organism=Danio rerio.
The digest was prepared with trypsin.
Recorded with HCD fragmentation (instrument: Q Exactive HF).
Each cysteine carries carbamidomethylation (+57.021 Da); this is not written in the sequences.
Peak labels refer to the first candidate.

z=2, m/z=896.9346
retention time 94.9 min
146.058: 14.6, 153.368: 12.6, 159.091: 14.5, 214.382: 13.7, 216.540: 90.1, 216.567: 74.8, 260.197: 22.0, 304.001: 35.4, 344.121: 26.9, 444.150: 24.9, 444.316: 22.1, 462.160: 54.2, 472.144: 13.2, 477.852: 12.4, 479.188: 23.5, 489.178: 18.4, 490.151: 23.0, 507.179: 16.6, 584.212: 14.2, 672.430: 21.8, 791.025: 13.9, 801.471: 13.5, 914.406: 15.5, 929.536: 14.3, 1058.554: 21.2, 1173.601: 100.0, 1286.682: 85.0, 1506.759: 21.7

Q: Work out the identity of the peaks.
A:
260.197  y2
344.121  b4
444.316  y4
479.188  a5
489.178  b5-H2O
490.151  b5-NH3
507.179  b5
672.430  y6
801.471  y7
929.536  y8
1058.554  y9
1173.601  y10
1286.682  y11
1506.759  y13

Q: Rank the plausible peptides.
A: DGNGYIDEQELDALLK
How sure: confident, 99%
Not ruled out: none in contention

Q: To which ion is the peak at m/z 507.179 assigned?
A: The ion at m/z 507.179 is b5, corresponding to the first 5 residues (DGNGY), charge 1+.

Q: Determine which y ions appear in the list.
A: y2, y4, y6, y7, y8, y9, y10, y11 and y13.

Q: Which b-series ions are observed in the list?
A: b4 and b5.